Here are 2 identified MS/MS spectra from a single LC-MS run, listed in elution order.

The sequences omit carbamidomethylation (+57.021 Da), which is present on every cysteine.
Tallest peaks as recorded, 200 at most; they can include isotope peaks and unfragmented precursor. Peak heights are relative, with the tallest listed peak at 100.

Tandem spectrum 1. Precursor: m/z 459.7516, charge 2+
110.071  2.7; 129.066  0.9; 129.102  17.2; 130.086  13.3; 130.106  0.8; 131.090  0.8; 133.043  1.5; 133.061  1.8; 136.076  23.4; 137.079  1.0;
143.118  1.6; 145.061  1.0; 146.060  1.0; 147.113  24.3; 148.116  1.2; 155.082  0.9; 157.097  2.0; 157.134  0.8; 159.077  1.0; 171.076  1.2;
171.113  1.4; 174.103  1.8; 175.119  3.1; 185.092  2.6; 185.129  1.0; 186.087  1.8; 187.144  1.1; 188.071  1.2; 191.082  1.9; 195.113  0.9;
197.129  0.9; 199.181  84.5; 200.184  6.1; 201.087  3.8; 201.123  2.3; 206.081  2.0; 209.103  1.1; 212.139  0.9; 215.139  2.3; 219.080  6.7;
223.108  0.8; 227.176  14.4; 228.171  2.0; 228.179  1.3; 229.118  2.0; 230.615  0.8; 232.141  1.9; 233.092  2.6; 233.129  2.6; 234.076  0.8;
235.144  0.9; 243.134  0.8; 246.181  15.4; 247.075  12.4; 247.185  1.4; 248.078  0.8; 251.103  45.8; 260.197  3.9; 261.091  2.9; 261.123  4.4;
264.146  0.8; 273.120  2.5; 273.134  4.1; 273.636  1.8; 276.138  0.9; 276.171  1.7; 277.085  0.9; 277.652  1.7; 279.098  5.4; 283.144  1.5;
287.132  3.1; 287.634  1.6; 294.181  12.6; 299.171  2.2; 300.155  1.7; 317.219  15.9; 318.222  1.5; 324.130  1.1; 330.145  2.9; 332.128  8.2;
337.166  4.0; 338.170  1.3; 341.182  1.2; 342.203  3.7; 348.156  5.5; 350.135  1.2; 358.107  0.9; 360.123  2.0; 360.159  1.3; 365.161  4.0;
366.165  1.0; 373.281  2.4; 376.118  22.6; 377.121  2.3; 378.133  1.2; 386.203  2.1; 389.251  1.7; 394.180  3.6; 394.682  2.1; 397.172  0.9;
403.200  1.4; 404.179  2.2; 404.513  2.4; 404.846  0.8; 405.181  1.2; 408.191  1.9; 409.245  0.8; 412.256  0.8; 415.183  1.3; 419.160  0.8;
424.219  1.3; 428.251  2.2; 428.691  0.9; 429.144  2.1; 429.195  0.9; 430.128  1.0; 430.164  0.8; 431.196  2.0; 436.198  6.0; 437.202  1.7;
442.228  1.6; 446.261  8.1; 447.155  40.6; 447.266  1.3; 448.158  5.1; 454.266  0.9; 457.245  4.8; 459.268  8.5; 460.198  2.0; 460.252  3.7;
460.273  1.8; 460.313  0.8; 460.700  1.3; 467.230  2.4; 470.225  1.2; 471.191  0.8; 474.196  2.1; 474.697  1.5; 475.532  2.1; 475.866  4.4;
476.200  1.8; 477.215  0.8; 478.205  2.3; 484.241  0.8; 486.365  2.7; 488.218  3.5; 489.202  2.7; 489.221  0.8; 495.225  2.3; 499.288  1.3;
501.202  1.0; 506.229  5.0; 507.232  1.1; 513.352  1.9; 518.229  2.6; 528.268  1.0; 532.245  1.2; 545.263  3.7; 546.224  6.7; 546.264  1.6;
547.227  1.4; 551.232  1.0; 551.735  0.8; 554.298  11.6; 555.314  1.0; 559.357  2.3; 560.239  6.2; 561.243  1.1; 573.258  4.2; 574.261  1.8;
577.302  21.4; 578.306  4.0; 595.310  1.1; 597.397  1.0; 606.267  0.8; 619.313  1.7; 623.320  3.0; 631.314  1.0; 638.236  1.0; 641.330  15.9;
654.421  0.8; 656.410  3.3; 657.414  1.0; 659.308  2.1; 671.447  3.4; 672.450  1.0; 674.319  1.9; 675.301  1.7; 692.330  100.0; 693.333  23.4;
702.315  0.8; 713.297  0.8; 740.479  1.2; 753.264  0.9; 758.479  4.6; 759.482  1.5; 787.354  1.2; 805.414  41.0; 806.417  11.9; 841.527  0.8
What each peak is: 147.113 = y(1) | 246.181 = y(2) | 317.219 = y(3) | 446.261 = y(4) | 577.302 = y(5) | 692.330 = y(6) | 805.414 = y(7) | 227.176 = b(2) | 342.203 = b(3) | 129.102 = y(1)-H2O | 130.086 = y(1)-NH3 | 228.171 = y(2)-H2O | 428.251 = y(4)-H2O | 674.319 = y(6)-H2O | 675.301 = y(6)-NH3 | 199.181 = a(2) | 143.118 = internal AV-CO | 171.113 = internal AV | 201.087 = internal EA | 201.123 = internal LD-CO | 219.080 = internal DM-CO | 229.118 = internal LD | 247.075 = internal DM | 261.091 = internal ME | 300.155 = internal EAV | 332.128 = internal MEA | 358.107 = internal DME-H2O | 360.159 = internal LDM | 376.118 = internal DME | 431.196 = internal MEAV | 447.155 = internal DMEA | 489.202 = internal LDME | 130.106 = y(1)-H2O isotope | 131.090 = y(1)-NH3 isotope | 148.116 = y(1) isotope | 200.184 = a(2) isotope | 228.179 = b(2) isotope | 247.185 = y(2) isotope | 248.078 = internal DM isotope | 318.222 = y(3) isotope | 377.121 = internal DME isotope | 447.266 = y(4) isotope | 448.158 = internal DMEA isotope | 578.306 = y(5) isotope | 693.333 = y(6) isotope | 806.417 = y(7) isotope
Top hit: LLDMEAVK
Match confidence: secure, 99%

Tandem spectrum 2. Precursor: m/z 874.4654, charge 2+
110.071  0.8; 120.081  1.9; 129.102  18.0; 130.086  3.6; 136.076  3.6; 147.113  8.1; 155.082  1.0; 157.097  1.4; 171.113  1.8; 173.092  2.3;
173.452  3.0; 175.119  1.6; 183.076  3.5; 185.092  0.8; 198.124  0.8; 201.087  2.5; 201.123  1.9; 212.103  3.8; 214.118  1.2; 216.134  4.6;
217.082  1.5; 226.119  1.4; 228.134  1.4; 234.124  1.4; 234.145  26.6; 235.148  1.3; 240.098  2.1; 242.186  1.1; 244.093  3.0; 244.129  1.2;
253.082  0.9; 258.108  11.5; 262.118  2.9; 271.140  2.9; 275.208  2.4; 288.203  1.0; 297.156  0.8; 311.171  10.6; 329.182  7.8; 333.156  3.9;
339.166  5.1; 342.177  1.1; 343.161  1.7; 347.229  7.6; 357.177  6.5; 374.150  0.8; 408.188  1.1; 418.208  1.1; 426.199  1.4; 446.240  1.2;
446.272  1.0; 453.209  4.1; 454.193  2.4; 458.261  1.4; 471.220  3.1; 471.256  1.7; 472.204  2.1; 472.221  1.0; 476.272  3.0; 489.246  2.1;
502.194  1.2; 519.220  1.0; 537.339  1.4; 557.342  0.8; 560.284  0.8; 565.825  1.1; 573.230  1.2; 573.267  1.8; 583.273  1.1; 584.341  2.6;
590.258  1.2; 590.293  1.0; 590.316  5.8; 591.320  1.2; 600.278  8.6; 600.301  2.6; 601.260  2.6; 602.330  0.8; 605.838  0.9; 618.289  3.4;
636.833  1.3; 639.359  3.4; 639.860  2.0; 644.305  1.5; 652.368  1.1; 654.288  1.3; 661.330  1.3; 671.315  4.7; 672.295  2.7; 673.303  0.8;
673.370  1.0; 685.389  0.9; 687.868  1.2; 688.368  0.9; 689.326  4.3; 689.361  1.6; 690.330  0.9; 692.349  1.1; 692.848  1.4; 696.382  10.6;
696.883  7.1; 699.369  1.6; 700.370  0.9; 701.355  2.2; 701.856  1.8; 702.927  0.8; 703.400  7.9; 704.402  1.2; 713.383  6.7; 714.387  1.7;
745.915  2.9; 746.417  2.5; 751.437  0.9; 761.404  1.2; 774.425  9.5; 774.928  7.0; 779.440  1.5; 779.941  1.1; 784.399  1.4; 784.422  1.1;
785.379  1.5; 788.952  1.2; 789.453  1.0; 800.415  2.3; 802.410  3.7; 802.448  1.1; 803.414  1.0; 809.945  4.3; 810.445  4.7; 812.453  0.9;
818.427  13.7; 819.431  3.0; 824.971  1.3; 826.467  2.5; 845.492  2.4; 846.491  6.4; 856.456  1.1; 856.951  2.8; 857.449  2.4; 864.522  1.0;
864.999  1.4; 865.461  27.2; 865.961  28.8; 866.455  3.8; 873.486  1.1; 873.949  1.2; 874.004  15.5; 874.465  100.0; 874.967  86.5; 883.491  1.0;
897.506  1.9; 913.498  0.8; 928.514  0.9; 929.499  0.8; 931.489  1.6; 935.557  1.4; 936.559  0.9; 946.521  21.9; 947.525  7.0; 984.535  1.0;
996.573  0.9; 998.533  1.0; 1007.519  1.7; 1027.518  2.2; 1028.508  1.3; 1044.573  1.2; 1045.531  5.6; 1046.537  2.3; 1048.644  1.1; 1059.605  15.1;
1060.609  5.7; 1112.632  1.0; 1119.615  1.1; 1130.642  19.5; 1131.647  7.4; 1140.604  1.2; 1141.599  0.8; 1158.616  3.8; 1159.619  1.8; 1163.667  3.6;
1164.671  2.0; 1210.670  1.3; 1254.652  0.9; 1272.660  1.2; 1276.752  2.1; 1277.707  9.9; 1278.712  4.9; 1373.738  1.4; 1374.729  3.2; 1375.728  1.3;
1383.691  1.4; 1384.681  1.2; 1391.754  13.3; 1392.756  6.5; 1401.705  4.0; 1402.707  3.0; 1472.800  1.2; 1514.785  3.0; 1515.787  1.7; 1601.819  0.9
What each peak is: 147.113 = y(1) | 234.145 = y(2) | 347.229 = y(3) | 476.272 = y(4) | 590.316 = y(5) | 703.400 = y(6) | 818.427 = y(7) | 946.521 = y(8) | 1059.605 = y(9) | 1130.642 = y(10) | 565.825 = y(10)++ | 1277.707 = y(11) | 639.359 = y(11)++ | 1391.754 = y(12) | 696.382 = y(12)++ | 745.915 = y(13)++ | 774.425 = y(14)++ | 809.945 = y(15)++ | 201.087 = b(2) | 258.108 = b(3) | 357.177 = b(4) | 471.220 = b(5) | 618.289 = b(6) | 689.326 = b(7) | 802.410 = b(8) | 1045.531 = b(10) | 1158.616 = b(11) | 1272.660 = b(12) | 636.833 = b(12)++ | 1401.705 = b(13) | 701.355 = b(13)++ | 1514.785 = b(14) | 1601.819 = b(15) | 129.102 = y(1)-H2O | 130.086 = y(1)-NH3 | 216.134 = y(2)-H2O | 458.261 = y(4)-H2O | 685.389 = y(6)-H2O | 800.415 = y(7)-H2O | 928.514 = y(8)-H2O | 929.499 = y(8)-NH3 | 1112.632 = y(10)-H2O | 1373.738 = y(12)-H2O | 1374.729 = y(12)-NH3 | 687.868 = y(12)-NH3++ | 1472.800 = y(13)-H2O | 183.076 = b(2)-H2O | 240.098 = b(3)-H2O | 339.166 = b(4)-H2O | 453.209 = b(5)-H2O | 454.193 = b(5)-NH3 | 600.278 = b(6)-H2O | 601.260 = b(6)-NH3 | 671.315 = b(7)-H2O | 672.295 = b(7)-NH3 | 784.399 = b(8)-H2O | 785.379 = b(8)-NH3 | 1027.518 = b(10)-H2O | 1028.508 = b(10)-NH3 | 1140.604 = b(11)-H2O | 1254.652 = b(12)-H2O | 1383.691 = b(13)-H2O | 692.349 = b(13)-H2O++ | 692.848 = b(13)-NH3++ | 173.092 = a(2) | 329.182 = a(4) | 590.293 = a(6) | 661.330 = a(7) | 865.461 = prec-H2O++ | 874.465 = prec++ | 157.097 = internal GV | 201.123 = internal IS | 214.118 = internal VN | 228.134 = internal IN | 234.124 = internal NF-CO | 242.186 = internal IK | 244.093 = internal NE | 244.129 = internal KD | 262.118 = internal NF | 271.140 = internal GVN | 333.156 = internal NFA | 342.177 = internal AGVN | 343.161 = internal DIN | 418.208 = internal GVNF | 446.240 = internal NFAI | 471.256 = internal KDIN | 472.204 = internal DINE | 120.081 = Imm-F | 235.148 = y(2) isotope | 472.221 = b(5) isotope | 591.320 = y(5) isotope | 639.860 = y(11)++ isotope | 673.303 = b(7)-NH3 isotope | 688.368 = y(12)-NH3++ isotope | 690.330 = b(7) isotope | 696.883 = y(12)++ isotope | 701.856 = b(13)++ isotope | 704.402 = y(6) isotope | 746.417 = y(13)++ isotope | 774.928 = y(14)++ isotope | 803.414 = b(8) isotope | 810.445 = y(15)++ isotope | 819.431 = y(7) isotope | 865.961 = prec-H2O++ isotope | 866.455 = prec-H2O++ 2nd isotope | 874.967 = prec++ isotope | 947.525 = y(8) isotope | 1046.537 = b(10) isotope | 1060.609 = y(9) isotope | 1131.647 = y(10) isotope | 1141.599 = b(11)-H2O isotope | 1159.619 = b(11) isotope | 1278.712 = y(11) isotope | 1375.728 = y(12)-NH3 isotope | 1392.756 = y(12) isotope | 1402.707 = b(13) isotope | 1515.787 = b(14) isotope
Top hit: EAGVNFAIKDINEISK
Match confidence: secure, 99%

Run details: Species listed for the study: Sulfurospirillum multivorans and Sulfurospirillum cavolei NBRC 109482. Protein digestion was performed with trypsin. Acquisition: HCD on Orbitrap Fusion.